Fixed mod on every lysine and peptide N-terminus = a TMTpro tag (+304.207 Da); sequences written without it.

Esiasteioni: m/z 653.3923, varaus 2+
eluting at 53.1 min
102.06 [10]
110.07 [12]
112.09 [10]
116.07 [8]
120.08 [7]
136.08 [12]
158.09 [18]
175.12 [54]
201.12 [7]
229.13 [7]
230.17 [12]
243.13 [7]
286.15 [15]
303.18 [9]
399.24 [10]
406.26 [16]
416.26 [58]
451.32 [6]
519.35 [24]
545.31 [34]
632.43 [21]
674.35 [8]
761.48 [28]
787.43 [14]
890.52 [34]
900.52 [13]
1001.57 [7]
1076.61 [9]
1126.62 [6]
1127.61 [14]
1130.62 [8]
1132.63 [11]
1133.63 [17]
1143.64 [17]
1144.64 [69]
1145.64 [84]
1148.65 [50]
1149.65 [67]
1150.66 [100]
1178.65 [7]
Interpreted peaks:
175.12 y(1) +R
303.18 y(3) +GA
416.26 y(4) +L
545.31 y(5) +E
674.35 y(6) +E
787.43 y(7) +L
900.52 y(8) +I
406.26 b(1) +T
519.35 b(2) +I
632.43 b(3) +L
761.48 b(4) +E
890.52 b(5) +E
158.09 y(1)-NH3
229.13 y(2)-NH3
286.15 y(3)-NH3
399.24 y(4)-NH3
102.06 immonium E
112.09 immonium R-NH3
Best candidate: TILEELGAR (prob. 99%)
Mods: only the fixed ones
Molecular formula: C51[13C]7H101N13[15N]2O18
Monoisotopic mass: 1304.7625 Da
Bond coverage: 7 of 8
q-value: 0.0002
Protein match: UDP-glucuronosyltransferase 2A3 (Ugt2a3, Q8BWQ1)
Protein positions: 41-49
Protein's organism: Mus musculus
Observed mass: 1304.770 Da
Residues whose order the peaks leave open: G7-A8

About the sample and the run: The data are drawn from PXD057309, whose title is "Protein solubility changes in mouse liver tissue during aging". The sample under study is from Mus musculus. The study examines how protein solubility changes in mouse liver with age, profiling soluble and insoluble (insolubilome) protein fractions. Liver tissue fractions from mice of different ages were TMT 18-plex labelled, pooled and fractionated, so each run holds all conditions. Experimental condition: run type: fraction series; material: liver; fraction: 40. Digestion enzyme: trypsin. Instrument and fragmentation method: Orbitrap Exploris 480, HCD.